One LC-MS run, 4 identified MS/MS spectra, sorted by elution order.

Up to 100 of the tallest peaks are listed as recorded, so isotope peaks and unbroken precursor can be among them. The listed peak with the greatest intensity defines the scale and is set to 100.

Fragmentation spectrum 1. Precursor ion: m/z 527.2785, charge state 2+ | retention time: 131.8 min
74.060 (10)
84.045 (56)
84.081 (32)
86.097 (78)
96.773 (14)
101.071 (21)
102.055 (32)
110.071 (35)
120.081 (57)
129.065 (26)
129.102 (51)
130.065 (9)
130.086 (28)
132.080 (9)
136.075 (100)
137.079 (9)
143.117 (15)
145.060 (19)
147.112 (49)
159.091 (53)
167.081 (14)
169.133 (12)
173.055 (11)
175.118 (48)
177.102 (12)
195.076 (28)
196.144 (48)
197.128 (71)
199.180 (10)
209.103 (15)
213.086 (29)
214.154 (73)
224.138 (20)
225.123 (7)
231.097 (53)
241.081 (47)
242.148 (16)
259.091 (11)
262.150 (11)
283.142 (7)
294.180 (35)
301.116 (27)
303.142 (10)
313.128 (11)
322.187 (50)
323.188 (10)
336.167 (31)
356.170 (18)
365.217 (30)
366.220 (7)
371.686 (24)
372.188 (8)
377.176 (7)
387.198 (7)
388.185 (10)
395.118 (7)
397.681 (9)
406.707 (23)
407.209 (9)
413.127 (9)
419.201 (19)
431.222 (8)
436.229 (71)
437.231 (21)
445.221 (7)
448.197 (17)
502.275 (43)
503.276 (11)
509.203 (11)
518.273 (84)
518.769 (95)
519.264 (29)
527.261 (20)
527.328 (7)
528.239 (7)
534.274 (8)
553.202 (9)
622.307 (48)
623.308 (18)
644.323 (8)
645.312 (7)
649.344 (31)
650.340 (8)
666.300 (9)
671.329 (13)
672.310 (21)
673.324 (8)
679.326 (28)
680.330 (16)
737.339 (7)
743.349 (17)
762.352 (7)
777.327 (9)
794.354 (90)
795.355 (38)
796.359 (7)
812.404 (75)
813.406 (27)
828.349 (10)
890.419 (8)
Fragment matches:
ion	m/z
y1	147.112
y2	294.180
y3	365.217
y4	502.275
y5	649.344
y6	812.404
y6^2	406.707
b2	242.148
y1-H2O	129.102
y1-NH3	130.086
b2-H2O	224.138
b2-NH3	225.123
b3-H2O	387.198
b3-NH3	388.185
b4-H2O	534.274
b5-H2O	671.329
b5-NH3	672.310
b5-H2O^2	336.167
b6-NH3	743.349
b6-H2O^2	371.686
b7-NH3	890.419
b7-H2O^2	445.221
a1	101.071
a2	214.154
parent-H2O^2	518.273
parent-NH3^2	518.769
HA internal	209.103
FHA internal	356.170
YFH internal	448.197
immonium Q-NH3	84.045
immonium K-NH3	84.081
immonium L/I	86.097
immonium H	110.071
immonium F	120.081
immonium Y	136.075
immonium Y+i	137.079
y3+i	366.220
b6-H2O^2+i	372.188
y6^2+i	407.209
y4+i	503.276
y6+i	813.406
Plausible peptides: {"QIYFHAFK": 0.99}
PTMs: none | Observed mass: 1052.542 Da

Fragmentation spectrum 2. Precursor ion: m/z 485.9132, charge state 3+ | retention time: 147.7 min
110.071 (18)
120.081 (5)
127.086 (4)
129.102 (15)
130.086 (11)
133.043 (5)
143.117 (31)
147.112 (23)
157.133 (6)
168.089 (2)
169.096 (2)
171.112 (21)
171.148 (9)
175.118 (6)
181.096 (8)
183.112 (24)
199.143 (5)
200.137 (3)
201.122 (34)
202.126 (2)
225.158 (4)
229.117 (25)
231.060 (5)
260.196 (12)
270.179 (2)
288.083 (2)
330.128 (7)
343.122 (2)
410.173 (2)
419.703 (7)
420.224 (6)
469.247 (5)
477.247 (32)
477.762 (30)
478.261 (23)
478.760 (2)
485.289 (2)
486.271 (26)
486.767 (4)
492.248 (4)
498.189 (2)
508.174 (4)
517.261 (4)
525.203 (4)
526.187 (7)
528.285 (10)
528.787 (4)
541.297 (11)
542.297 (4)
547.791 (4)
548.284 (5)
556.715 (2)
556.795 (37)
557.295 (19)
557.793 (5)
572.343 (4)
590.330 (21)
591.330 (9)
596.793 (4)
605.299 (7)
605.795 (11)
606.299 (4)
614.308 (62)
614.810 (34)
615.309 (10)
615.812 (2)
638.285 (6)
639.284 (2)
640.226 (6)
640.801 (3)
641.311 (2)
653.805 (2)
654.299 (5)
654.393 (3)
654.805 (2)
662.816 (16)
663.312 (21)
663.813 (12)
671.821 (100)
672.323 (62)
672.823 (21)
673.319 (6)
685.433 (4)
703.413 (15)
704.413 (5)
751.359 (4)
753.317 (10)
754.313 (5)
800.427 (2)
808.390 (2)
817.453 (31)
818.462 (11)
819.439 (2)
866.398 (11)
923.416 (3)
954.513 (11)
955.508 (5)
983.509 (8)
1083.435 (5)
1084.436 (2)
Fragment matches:
ion	m/z
y1	147.112
y2	260.196
y3	420.224
y4	477.247
y5	590.330
y6	703.413
y7	817.453
y8	954.513
y8^2	477.762
y9^2	528.285
y10^2	556.795
y11^2	614.308
y12^2	671.821
b2	229.117
b7	753.317
b8	866.398
y1-H2O	129.102
y1-NH3	130.086
y7-NH3	800.427
y8-NH3^2	469.247
y10-H2O^2	547.791
y10-NH3^2	548.284
y11-H2O^2	605.299
y11-NH3^2	605.795
y12-H2O^2	662.816
y12-NH3^2	663.312
a2	201.122
LG-CO internal	143.117
LG internal	171.112
DD internal	231.060
DDG internal	288.083
GTHN internal	410.173
immonium H	110.071
immonium C(cam)	133.043
a2+i	202.126
y8^2+i	478.261
y8^2+2i	478.760
y9^2+i	528.787
y10^2+i	557.295
y10^2+2i	557.793
y5+i	591.330
y11-NH3^2+i	606.299
y11^2+i	614.810
y11^2+2i	615.309
y11^2+3i	615.812
y12-NH3^2+i	663.813
y12^2+i	672.323
y12^2+2i	672.823
y12^2+3i	673.319
y6+i	704.413
y7+i	818.462
y8+i	955.508
Plausible peptides: {"LDDGTHNLLGC[+57.0215]LK": 0.99}
PTMs: carbamidomethylation on C11 | Observed mass: 1454.718 Da

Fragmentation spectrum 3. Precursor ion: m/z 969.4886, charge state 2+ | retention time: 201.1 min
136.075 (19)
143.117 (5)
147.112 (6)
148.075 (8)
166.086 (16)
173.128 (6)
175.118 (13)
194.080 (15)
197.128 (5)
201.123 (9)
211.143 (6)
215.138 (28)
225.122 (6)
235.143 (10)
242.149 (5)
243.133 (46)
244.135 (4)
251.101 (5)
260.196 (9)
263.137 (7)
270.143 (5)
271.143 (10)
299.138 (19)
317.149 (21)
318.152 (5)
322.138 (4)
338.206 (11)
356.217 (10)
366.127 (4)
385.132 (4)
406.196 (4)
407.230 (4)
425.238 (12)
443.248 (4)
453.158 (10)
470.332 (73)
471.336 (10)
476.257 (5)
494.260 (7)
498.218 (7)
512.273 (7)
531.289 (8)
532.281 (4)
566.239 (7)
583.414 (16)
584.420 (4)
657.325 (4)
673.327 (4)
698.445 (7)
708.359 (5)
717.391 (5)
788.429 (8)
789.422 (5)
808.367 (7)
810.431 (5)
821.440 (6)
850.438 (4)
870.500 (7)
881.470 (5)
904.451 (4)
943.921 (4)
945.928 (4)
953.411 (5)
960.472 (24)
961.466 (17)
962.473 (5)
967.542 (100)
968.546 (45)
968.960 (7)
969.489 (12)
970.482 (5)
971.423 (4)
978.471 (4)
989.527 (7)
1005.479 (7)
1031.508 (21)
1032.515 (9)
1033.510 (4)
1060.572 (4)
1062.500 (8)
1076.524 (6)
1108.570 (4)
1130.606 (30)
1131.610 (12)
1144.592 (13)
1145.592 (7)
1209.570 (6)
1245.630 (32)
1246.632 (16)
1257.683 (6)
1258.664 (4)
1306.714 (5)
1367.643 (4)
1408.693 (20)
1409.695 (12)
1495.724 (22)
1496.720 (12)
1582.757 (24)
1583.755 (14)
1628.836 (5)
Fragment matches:
ion	m/z
y1	147.112
y2	260.196
y4	470.332
y5	583.414
y6	698.445
y9	967.542
y10	1130.606
y11	1245.630
y12	1408.693
y13	1495.724
y14	1582.757
b2	243.133
b3	356.217
b4	443.248
b7	808.367
b8	971.423
b2-H2O	225.122
b3-H2O	338.206
b4-H2O	425.238
b5-H2O	512.273
a2	215.138
parent-H2O^2	960.472
parent^2	969.489
LS-CO internal	173.128
LS internal	201.123
IP internal	211.143
SY internal	251.101
SYD internal	366.127
PGDD internal	385.132
SSYD internal	453.158
PGDDI internal	498.218
immonium Y	136.075
b2+i	244.135
y4+i	471.336
y5+i	584.420
y9+i	968.546
y10+i	1131.610
y11+i	1246.632
y12+i	1409.695
y13+i	1496.720
y14+i	1583.755
Plausible peptides: {"ELLSSYDYPGDDIPIIK": 0.99}
PTMs: none | Observed mass: 1936.963 Da

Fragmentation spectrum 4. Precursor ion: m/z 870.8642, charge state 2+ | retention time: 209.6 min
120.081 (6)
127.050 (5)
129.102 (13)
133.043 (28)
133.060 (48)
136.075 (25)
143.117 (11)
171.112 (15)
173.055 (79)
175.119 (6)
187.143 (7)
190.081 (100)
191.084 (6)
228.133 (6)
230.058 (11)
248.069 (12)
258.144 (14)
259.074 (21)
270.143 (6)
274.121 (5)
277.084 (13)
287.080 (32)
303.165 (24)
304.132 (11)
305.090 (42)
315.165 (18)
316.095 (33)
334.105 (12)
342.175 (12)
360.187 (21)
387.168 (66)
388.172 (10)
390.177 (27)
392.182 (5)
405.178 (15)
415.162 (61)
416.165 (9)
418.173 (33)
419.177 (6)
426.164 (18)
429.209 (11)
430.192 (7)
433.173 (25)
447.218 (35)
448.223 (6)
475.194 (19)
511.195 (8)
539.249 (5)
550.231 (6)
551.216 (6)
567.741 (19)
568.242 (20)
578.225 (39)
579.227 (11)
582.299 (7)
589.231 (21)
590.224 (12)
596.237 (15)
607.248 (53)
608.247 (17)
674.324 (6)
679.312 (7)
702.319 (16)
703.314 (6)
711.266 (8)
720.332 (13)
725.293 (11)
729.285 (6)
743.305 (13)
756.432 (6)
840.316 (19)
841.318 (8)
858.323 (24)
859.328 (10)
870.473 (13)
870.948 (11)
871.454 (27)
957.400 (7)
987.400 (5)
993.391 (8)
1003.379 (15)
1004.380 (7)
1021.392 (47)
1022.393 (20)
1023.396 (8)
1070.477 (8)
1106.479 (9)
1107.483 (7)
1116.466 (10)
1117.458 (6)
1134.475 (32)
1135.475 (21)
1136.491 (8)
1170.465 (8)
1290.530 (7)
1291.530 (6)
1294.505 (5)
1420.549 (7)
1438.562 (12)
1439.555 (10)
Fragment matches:
ion	m/z
y1	133.060
y2	190.081
y3	303.165
y4	360.187
y5	447.218
y6	607.248
y7	720.332
b2	277.084
b3	334.105
b4	433.173
b5	596.237
b6	743.305
b7	858.323
b8	1021.392
b9	1134.475
b10	1294.505
b12	1438.562
y2-NH3	173.055
y4-H2O	342.175
y5-H2O	429.209
y5-NH3	430.192
y6-H2O	589.231
y6-NH3	590.224
y7-H2O	702.319
y11-H2O	1290.530
b2-H2O	259.074
b3-H2O	316.095
b4-H2O	415.162
b5-H2O	578.225
b6-H2O	725.293
b7-H2O	840.316
b8-CH4SO	957.400
b8-H2O	1003.379
b9-CH4SO	1070.477
b9-H2O	1116.466
b12-H2O	1420.549
a4	405.178
a5	568.242
a8	993.391
a9	1106.479
GL-CO internal	143.117
GL internal	171.112
GLG internal	228.133
C[+57.0215]S-H2O internal	230.058
C[+57.0215]S internal	248.069
SGL internal	258.144
IC[+57.0215] internal	274.121
C[+57.0215]SG-H2O internal	287.080
M[+15.9949]GV internal	304.132
C[+57.0215]SG internal	305.090
SGLG internal	315.165
DYI internal	392.182
IC[+57.0215]SG internal	418.173
YFD internal	426.164
FDYI internal	539.249
immonium F	120.081
immonium C(cam)	133.043
immonium Y	136.075
y2+i	191.084
b4-H2O+i	416.165
IC[+57.0215]SG internal+i	419.177
y5+i	448.223
b5-H2O+i	579.227
y6+i	608.247
b7-H2O+i	841.318
b7+i	859.328
b8-H2O+i	1004.380
b8+i	1022.393
b8+2i	1023.396
a9+i	1107.483
b9+i	1135.475
y11-H2O+i	1291.530
b12+i	1439.555
Plausible peptides: {"EM[+15.9949]GVYFDYIC[+57.0215]SGLGN": 0.99}
PTMs: oxidation on M2 and carbamidomethylation on C10 | Observed mass: 1739.714 Da

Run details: Cleavage enzyme: trypsin. Acquisition: HCD on Q Exactive.